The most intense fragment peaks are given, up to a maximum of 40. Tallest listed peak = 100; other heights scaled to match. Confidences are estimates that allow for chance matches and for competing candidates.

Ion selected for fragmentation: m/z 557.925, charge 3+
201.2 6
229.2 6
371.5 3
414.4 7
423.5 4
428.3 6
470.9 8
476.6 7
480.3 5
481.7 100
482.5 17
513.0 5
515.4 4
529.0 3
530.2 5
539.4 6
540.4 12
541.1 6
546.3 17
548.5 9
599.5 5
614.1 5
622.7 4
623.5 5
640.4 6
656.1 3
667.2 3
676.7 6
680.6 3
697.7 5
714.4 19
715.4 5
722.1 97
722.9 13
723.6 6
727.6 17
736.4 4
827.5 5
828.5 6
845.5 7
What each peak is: 201.2 b2 | 423.5 b8(2+) | 428.3 b4 | 470.9 b9-H2O(2+) | 515.4 b5 | 599.5 y4 | 714.4 y5 | 715.4 y5 isotope | 727.6 y12-H2O(2+) | 736.4 y12(2+) | 828.5 b8-NH3 | 845.5 b8
Peptide matches:
* AENLSDNTLDNYFR (prob. 0.90)
Modifications: none
Molecular formula: C71H106N20O27
Calculated mass: 1670.7536 Da
Share of listed intensity explained: 20%
Neutral mass: 1670.753 Da
Residues whose order the peaks leave open: A1-E2, N3-L4, D6-T8, N11-R14

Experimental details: Species listed for the study: Bathymodiolus thermophilus and Bathymodiolus azoricus. The protein sample was treated with trypsin for digestion. Low-resolution MS/MS; allow 0.5 m/z on fragment masses.